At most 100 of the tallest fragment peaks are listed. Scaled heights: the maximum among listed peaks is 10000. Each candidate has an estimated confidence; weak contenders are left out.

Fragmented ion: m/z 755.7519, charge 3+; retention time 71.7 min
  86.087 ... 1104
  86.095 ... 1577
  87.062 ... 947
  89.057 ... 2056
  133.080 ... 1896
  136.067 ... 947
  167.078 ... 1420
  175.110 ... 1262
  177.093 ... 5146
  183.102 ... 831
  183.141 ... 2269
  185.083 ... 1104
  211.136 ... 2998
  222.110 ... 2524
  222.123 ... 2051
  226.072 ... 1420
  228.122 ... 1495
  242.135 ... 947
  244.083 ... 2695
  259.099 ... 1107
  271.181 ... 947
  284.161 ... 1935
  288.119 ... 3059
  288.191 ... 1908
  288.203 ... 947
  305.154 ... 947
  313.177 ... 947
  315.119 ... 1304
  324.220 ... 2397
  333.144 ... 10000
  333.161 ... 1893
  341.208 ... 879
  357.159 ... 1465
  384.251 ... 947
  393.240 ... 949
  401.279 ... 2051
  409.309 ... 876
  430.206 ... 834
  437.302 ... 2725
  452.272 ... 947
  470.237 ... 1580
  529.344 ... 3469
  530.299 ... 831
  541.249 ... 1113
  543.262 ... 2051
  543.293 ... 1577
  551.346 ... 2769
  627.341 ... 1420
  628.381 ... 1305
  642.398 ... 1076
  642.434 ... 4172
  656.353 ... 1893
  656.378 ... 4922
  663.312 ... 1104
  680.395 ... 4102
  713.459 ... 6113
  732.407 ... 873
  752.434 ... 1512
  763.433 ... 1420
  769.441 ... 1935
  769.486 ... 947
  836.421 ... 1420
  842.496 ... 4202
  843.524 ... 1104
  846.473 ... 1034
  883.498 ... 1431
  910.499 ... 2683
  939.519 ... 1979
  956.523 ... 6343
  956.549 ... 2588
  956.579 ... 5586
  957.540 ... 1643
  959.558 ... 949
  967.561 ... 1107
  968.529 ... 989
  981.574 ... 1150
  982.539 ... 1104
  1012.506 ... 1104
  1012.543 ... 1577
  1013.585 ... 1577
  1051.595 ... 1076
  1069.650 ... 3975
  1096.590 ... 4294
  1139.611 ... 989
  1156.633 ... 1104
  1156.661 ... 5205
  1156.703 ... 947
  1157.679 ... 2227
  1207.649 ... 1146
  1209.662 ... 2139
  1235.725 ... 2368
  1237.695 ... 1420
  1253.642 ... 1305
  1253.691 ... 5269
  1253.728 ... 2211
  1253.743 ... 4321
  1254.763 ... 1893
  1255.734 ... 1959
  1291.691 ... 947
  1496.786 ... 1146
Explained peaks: 288.203 is y2 +LR; 529.344 is y4 +QI; 642.434 is y5 +L; 713.459 is y6 +A; 842.496 is y7 +E; 956.549 is y8 +N; 1069.650 is y9 +I; 1156.661 is y10 +S; 1253.728 is y11 +P; 1496.786 is y13 +NE; 333.161 is b2 +(cam)-FQ; 430.206 is b3 +P; 543.293 is b4 +I; 656.378 is b5 +L; 883.498 is b7 +LN; 1012.543 is b8 +E; 271.181 is y2-17; 939.519 is y8-17; 1235.725 is y11-18; 752.434 is b6-17; 1291.691 is b11-18; 628.381 is a5; 680.395 is PILLNE internal; 86.095 is imm. L/I
Shortlist:
1) (cam)-FQPILLNEPSINEALQILR | 70%

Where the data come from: The sample: organism: Helicobacter pylori. The digestion used trypsin.